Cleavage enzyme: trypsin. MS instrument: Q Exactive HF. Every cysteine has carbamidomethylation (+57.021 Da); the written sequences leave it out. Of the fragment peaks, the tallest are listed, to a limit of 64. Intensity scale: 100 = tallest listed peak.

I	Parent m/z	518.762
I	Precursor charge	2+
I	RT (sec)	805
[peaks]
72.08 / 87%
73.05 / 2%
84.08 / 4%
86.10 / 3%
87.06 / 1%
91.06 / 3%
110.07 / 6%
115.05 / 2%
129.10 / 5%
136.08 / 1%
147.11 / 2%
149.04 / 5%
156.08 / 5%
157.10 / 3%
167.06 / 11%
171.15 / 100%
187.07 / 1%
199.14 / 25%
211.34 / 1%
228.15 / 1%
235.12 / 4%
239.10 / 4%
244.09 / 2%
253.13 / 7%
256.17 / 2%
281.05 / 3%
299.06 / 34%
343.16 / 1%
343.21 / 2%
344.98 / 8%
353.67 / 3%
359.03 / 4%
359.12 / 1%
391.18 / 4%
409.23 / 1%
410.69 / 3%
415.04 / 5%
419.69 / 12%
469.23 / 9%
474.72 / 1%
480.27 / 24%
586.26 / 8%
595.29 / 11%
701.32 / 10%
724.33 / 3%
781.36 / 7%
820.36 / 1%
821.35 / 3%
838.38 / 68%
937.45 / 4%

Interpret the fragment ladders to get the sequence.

The precursor m/z of 518.762 at charge 2+ translates to a neutral mass of 1035.509 Da.

Take water plus a proton (19.018) as the start and read the y series from the C-terminus:
y1 156.08: +137.06 = H
y2 253.13: +97.05 = P
y3 409.23: +156.10 = R
y4 480.27: +71.04 = A
y5 595.29: +115.02 = D
y6 724.33: +129.04 = E
y7 781.36: +57.03 = G
y8 838.38: +57.02 = G
y9 937.45: +99.07 = V
Intact peptide (MH+) less the final y ion: 99.07 = V

b-ion series, N-terminus onward, starting at 1.007 (a proton):
b2 199.14: +198.13 = a gap consistent with V + V
b3 256.17: +57.03 = G

The peptide that matches is VVGGEDARPH, with a calculated mass of 1035.510 Da.

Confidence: 0.99
Identified fragments: 156.08 = y1 | 253.13 = y2 | 409.23 = y3 | 480.27 = y4 | 595.29 = y5 | 724.33 = y6 | 781.36 = y7 | 391.18 = y7++ | 838.38 = y8 | 419.69 = y8++ | 937.45 = y9 | 469.23 = y9++ | 199.14 = b2 | 256.17 = b3 | 235.12 = y2-H2O | 353.67 = y6-H2O++ | 820.36 = y8-H2O | 821.35 = y8-NH3 | 410.69 = y8-H2O++ | 171.15 = a2 | 87.06 = GG-CO internal | 115.05 = GG internal | 129.10 = VG-CO internal | 157.10 = VG internal | 187.07 = GE internal | 228.15 = AR internal | 244.09 = GGE internal | 359.12 = GGED internal | 72.08 = V immonium | 110.07 = H immonium